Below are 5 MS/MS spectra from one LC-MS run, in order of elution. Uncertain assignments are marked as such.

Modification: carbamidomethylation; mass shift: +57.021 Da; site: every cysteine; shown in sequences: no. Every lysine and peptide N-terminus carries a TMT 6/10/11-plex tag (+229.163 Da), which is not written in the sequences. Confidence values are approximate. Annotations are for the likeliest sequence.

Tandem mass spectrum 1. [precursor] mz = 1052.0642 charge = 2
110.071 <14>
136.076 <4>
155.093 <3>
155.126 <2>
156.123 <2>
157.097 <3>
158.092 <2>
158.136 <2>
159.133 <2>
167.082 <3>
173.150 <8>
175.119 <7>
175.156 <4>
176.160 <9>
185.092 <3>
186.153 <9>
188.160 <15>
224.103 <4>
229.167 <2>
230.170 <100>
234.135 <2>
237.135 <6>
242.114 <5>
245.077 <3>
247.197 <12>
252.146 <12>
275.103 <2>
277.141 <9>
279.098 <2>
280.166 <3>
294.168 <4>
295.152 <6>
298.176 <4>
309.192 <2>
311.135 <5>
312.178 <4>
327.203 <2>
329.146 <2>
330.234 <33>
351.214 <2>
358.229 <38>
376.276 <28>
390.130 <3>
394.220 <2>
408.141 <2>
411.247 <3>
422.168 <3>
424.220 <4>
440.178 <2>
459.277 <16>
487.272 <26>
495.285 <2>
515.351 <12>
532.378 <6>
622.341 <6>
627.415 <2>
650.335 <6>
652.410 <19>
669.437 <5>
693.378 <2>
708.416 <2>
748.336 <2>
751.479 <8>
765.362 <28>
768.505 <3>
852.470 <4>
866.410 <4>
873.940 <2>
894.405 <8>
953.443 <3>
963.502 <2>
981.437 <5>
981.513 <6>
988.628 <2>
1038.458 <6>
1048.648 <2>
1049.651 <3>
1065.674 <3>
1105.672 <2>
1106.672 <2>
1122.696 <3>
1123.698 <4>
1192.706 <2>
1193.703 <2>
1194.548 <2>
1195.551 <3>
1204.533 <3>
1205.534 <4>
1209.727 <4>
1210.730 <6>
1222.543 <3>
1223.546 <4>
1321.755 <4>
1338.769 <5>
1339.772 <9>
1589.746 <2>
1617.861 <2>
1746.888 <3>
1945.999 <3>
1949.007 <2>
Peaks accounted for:
imm(H) 110.071
imm(Y) 136.076
int(PS-CO) 157.097
int(PS-H2O) 167.082
int(PS) 185.092
int(SGP-H2O) 224.103
intact tag 230.170
int(VH) 237.135
int(SGP) 242.114
int(DE) 245.077
int(YD) 279.098
int(PSI-H2O) 280.166
int(HR) 294.168
int(PSI) 298.176
int(SGPS) 329.146
a1 330.234
b1 358.229
y1 376.276
int(EYD-H2O) 390.130
int(EYD) 408.141
a2 459.277
b2 487.272
y2-NH3 515.351
y2 532.378
a3 622.341
b3 650.335
y3-NH3 652.410
y3 669.437
b4-NH3 748.336
y4-NH3 751.479
b4 765.362
y4 768.505
a5 866.410
b5 894.405
a6 953.443
b6 981.437
b7 1038.458
y7-NH3 1048.648
y7-NH3 M+1 1049.651
y7 1065.674
y8-NH3 1105.672
y8-NH3 M+1 1106.672
y8 1122.696
y8 M+1 1123.698
y9-NH3 1192.706
y9-NH3 M+1 1193.703
a9 1194.548
b9-H2O 1204.533
b9-H2O M+1 1205.534
y9 1209.727
b9 1222.543
b9 M+1 1223.546
y10-NH3 1321.755
y10 1338.769
Call: QEYDESGPSIVHRK - 0.99
Molecular formula: C86[13C]8H149N23[15N]2O29
Residues the ladder does not order: P8-S9

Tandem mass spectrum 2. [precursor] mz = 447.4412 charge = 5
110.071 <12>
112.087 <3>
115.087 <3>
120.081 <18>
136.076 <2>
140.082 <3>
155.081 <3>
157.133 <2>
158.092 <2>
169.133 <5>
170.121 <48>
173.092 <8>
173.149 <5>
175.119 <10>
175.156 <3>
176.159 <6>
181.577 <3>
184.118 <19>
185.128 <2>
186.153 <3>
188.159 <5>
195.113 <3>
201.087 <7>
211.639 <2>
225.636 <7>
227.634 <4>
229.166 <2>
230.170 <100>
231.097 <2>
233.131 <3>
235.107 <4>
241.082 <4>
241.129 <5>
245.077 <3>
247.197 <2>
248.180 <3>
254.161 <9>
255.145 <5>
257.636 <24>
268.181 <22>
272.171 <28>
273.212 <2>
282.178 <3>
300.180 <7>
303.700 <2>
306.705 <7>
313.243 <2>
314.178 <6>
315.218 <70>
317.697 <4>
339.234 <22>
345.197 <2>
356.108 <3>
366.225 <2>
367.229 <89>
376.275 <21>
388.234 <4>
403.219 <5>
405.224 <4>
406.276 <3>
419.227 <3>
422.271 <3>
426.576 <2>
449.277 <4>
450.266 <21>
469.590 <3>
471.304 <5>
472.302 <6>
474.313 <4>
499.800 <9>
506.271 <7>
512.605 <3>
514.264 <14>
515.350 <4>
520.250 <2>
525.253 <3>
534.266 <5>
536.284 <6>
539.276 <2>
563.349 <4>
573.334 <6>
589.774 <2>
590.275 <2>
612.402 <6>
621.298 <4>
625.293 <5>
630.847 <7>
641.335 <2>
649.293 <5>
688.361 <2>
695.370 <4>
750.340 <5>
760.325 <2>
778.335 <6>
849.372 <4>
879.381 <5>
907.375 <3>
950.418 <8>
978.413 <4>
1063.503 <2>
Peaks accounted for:
imm(H) 110.071
imm(R-NH3) 112.087
imm(F) 120.081
int(LA-CO) 157.133
int(AE-CO) 173.092
b1²⁺ 184.118
int(LA) 185.128
int(AE) 201.087
intact tag 230.170
int(ED) 245.077
int(PR) 254.161
b2²⁺ 257.636
y3-NH3²⁺ 306.705
b3²⁺ 314.178
y3²⁺ 315.218
a1 339.234
b1 367.229
y1 376.275
y7³⁺ 388.234
int(FTR) 405.224
y8³⁺ 426.576
y5-NH3²⁺ 449.277
b2-CH4SO 450.266
y9³⁺ 469.590
y6-NH3²⁺ 499.800
y10³⁺ 512.605
b2 514.264
y2-NH3 515.350
int(DFTR) 520.250
int(FTRE) 534.266
y11³⁺ 536.284
b3-CH4SO 563.349
y7-NH3²⁺ 573.334
y3-NH3 612.402
y8-NH3²⁺ 630.847
y9-NH3²⁺ 695.370
Call: HM[+15.9949]LAEEDFTREPRK - 0.99
Molecular formula: C91[13C]8H159N25[15N]2O29S
Residues the ladder does not order: F8-E11, P12-R13

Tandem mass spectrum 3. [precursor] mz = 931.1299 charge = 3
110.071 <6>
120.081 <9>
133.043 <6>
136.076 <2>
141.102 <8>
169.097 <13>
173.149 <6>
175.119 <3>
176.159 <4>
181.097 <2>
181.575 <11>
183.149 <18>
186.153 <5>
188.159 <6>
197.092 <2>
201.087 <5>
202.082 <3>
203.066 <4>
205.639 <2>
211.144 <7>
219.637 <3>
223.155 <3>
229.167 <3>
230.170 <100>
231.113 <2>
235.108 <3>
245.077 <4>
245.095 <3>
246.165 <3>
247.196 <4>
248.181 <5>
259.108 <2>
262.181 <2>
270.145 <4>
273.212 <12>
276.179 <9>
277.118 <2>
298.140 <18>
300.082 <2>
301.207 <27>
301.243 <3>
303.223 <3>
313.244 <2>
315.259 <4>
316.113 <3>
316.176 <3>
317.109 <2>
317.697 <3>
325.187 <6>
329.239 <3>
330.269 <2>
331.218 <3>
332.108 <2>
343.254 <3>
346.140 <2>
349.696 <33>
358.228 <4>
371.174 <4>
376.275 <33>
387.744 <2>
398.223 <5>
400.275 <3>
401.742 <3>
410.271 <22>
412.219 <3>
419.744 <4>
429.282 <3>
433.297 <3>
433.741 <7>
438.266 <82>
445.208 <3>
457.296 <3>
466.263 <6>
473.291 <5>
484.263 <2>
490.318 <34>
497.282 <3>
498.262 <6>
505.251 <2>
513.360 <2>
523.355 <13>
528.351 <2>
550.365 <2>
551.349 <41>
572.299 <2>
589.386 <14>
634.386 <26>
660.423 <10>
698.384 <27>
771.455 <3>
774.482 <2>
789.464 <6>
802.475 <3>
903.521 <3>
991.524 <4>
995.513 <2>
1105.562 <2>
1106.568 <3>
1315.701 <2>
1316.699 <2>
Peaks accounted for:
imm(H) 110.071
imm(F) 120.081
imm(C(cam)) 133.043
int(PA-CO) 141.102
int(PA) 169.097
int(PL-CO) 183.149
int(AE) 201.087
int(NS) 202.082
int(SD) 203.066
int(PL) 211.144
b2²⁺ 219.637
intact tag 230.170
int(FS) 235.108
int(DE) 245.077
int(M[+15.9949]P) 245.095
int(EF-H2O) 259.108
a1 273.212
b3²⁺ 276.179
int(EF) 277.118
int(PAE) 298.140
b1 301.207
int(DEA) 316.113
int(NSD) 317.109
int(PLN) 325.187
int(SDE) 332.108
b4²⁺ 349.696
int(CPL) 371.174
y1 376.275
b5²⁺ 398.223
a2 410.271
int(PLNS) 412.219
b6²⁺ 433.741
b2 438.266
int(PAEF) 445.208
y2-NH3 473.291
y2 490.318
b7²⁺ 498.262
a3 523.355
b3 551.349
y3 589.386
b4-CH4SO 634.386
y4 660.423
b4 698.384
y5-H2O 771.455
y5 789.464
b6-CH4SO 802.475
y7 991.524
b7 995.513
y8 1105.562
y8 M+1 1106.568
y10 1315.701
y10 M+1 1316.699
Call: AHIM[+15.9949]PAEFSSCPLNSDEAVNK - 0.99
Molecular formula: C114[13C]8H193N29[15N]2O39S2
Residues the ladder does not order: F8-C11, P12-L13, S15-D16

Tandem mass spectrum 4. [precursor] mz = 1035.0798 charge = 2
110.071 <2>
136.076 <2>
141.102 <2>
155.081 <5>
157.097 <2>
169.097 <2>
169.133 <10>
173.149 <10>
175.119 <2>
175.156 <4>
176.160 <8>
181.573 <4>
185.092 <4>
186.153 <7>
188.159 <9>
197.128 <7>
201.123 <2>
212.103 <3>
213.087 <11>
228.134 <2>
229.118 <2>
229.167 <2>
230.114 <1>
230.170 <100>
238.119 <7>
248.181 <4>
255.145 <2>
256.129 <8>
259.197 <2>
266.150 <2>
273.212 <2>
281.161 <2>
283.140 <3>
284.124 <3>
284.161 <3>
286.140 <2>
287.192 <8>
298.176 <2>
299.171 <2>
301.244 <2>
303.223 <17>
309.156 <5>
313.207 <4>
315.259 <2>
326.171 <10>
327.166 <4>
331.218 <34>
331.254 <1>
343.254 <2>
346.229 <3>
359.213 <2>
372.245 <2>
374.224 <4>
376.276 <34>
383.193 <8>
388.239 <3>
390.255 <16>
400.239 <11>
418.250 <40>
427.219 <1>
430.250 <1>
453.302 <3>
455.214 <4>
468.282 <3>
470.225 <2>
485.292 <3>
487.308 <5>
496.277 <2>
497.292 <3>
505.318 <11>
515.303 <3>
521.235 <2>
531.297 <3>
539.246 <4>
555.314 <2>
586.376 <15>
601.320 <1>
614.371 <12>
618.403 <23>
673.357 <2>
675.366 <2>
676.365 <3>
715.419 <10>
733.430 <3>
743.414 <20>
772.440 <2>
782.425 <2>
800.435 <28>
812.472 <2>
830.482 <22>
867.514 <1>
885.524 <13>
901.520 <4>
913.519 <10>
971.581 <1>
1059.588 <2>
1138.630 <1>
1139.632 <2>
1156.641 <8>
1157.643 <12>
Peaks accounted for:
int(AP-CO) 141.102
int(PG) 155.081
int(SP-CO) 157.097
int(AP) 169.097
int(PV-CO) 169.133
int(SP) 185.092
int(PV) 197.128
int(VE-CO) 201.123
int(GTA-H2O) 212.103
int(PD) 213.087
int(VE) 229.118
int(GTA) 230.114
intact tag 230.170
int(PGT-H2O) 238.119
int(PGT) 256.129
int(SPV-H2O) 266.150
int(APD) 284.124
int(SPV) 284.161
int(VEG) 286.140
a1 303.223
int(PVE) 326.171
int(PGTA) 327.166
b1 331.218
y1 376.276
int(PVEG) 383.193
a2 390.255
b2-H2O 400.239
b2 418.250
int(PDLE) 455.214
a3 487.308
int(PVEGL) 496.277
b3-H2O 497.292
y2 505.318
b3 515.303
int(PGTAPD) 539.246
a4 586.376
b4 614.371
y3 618.403
y4-H2O 715.419
y4 733.430
b5 743.414
a6 772.440
b6-H2O 782.425
b6 800.435
y5-H2O 812.472
y5 830.482
a7 885.524
y6 901.520
b7 913.519
y8 1059.588
y9-H2O 1138.630
y9 1156.641
Call: TSPVEGLPGTAPDLEK - 0.99
Molecular formula: C86[13C]8H155N19[15N]2O30
Residues the ladder does not order: G9-T10

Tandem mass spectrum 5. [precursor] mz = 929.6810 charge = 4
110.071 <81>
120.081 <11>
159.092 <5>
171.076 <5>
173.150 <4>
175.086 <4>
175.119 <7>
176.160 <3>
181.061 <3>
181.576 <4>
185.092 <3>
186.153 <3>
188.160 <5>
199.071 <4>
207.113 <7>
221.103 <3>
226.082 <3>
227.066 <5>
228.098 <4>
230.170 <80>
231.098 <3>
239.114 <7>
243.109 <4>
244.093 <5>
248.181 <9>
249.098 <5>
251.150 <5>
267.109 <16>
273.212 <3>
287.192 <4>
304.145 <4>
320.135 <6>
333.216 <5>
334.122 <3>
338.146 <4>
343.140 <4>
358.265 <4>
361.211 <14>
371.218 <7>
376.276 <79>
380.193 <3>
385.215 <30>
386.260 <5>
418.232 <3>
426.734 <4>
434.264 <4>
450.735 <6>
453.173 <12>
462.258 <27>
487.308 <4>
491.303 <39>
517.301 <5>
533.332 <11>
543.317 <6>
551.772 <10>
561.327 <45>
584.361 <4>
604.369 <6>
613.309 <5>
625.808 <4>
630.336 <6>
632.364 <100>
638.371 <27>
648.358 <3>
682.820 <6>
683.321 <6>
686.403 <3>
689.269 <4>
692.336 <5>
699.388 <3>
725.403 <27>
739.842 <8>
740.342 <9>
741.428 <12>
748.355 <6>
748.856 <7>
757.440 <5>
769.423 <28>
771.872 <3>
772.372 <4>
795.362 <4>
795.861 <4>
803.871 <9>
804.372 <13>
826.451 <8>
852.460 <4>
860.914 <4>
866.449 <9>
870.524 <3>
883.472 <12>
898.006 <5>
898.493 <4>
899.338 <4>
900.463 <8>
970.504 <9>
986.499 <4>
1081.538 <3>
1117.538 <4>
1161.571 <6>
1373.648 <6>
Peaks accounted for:
imm(H) 110.071
imm(F) 120.081
imm(W) 159.092
intact tag 230.170
int(TE) 231.098
int(HE-CO) 239.114
int(NQ) 243.109
int(DQ) 244.093
int(HE-H2O) 249.098
int(IH) 251.150
int(HE) 267.109
int(HEA-H2O) 320.135
a1 333.216
int(M[+15.9949]W) 334.122
int(HEA) 338.146
y1-H2O 358.265
b1 361.211
y1 376.276
int(IHE) 380.193
b5²⁺ 385.215
a2 434.264
int(HEAD) 453.173
b2 462.258
y2 491.303
a3 533.332
b3-H2O 543.317
b7²⁺ 551.772
b3 561.327
a4 604.369
b4 632.364
y3 638.371
b9²⁺ 682.820
b9²⁺ M+1 683.321
y4 725.403
b10²⁺ 739.842
b10²⁺ M+1 740.342
a5 741.428
b5 769.423
b11-NH3²⁺ 795.362
b11-NH3²⁺ M+1 795.861
b11²⁺ 803.871
b11²⁺ M+1 804.372
y5 826.451
b6-CH4SO 852.460
y6-NH3 866.449
y6 883.472
y7 970.504
y8-NH3 1081.538
Call: MTVAHM[+15.9949]WFDNQIHEADTTEDQSGTSFDK - 0.80; alternatively MTVAHMW[+15.9949]FDNQIHEADTTEDQSGTSFDK - 0.20

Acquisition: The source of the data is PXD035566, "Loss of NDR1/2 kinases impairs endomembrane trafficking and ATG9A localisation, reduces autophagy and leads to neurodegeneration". Source species: Mus musculus. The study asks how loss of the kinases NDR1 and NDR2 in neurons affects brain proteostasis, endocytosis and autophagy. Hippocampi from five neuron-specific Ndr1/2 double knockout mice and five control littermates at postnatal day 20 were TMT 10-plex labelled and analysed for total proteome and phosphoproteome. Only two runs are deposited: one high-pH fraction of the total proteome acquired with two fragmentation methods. Experimental condition: strain: C57BL/6J background; material: hippocampus; time: postnatal day 20; extract: total proteome (phospho-enrichment flow-through), high-pH reversed-phase fraction; tmt mix: 5 control and 5 Ndr1/2 double knockout hippocampi; fraction: high-pH fraction 4. The proteins were cleaved with trypsin. Acquired on Orbitrap Eclipse with HCD.